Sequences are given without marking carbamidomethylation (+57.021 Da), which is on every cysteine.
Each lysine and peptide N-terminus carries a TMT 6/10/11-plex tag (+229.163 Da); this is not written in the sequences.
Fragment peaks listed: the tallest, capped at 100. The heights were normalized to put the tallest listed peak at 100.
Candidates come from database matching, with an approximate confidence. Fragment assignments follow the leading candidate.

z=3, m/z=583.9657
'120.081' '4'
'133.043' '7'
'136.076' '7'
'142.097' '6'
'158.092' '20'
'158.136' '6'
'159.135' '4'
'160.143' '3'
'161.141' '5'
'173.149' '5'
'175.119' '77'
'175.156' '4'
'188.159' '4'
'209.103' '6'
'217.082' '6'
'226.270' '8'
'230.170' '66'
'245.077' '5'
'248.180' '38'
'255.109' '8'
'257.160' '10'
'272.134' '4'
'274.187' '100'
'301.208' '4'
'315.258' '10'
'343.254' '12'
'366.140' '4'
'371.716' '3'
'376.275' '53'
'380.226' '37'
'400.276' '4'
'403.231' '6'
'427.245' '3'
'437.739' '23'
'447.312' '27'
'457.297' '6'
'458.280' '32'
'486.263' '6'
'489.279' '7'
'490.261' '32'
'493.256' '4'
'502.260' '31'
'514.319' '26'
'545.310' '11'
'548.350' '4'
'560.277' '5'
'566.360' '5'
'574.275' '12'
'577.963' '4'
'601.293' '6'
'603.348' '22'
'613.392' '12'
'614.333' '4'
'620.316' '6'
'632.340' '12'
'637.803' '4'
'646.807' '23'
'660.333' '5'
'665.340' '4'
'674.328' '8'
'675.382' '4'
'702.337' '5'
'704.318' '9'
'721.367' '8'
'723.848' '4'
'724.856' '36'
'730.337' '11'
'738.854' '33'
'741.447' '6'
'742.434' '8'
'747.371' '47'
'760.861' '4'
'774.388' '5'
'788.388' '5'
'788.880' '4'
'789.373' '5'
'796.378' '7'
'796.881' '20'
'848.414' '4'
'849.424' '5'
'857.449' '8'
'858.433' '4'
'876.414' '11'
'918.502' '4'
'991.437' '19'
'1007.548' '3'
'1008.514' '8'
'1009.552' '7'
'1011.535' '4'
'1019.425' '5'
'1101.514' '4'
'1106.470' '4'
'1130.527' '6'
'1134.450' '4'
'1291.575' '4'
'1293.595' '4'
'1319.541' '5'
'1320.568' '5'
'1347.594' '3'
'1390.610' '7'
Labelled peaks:
y1-NH3	158.092
y1	175.119
int. SE	217.082
cleaved tag	230.170
int. DE	245.077
y2-NH3	257.160
int. DR	272.134
y2	274.187
a1	315.258
b1	343.254
y6-NH3²⁺	371.716
y6²⁺	380.226
y3	403.231
y7²⁺	437.739
b2	458.280
int. RISE	486.263
y4	490.261
y8-H2O²⁺	493.256
y8²⁺	502.260
b3	545.310
b8²⁺	574.275
p-H2O³⁺	577.963
y5	603.348
b4-H2O	614.333
b4	632.340
y11-H2O²⁺	637.803
y11²⁺	646.807
b10²⁺	674.328
y12²⁺	704.318
b11-NH3²⁺	730.337
b11²⁺	738.854
b5	747.371
b12²⁺	788.388
a6	848.414
a6+i	849.424
y7-NH3	857.449
b6	876.414
b7	991.437
y9-NH3	1101.514
y12-NH3	1390.610
Top candidate: IDSSDEDRISEVR [firm, 99%]
Theoretical neutral mass: 1748.8744 Da
Cleavages seen: 12 of 12
From protein: Synaptojanin-1 (SYNJ1, O43426)

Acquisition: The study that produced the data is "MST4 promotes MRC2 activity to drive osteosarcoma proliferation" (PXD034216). The specimen is from Homo sapiens. For digestion, trypsin was used. Mass spectrometer Orbitrap Fusion, fragmentation HCD.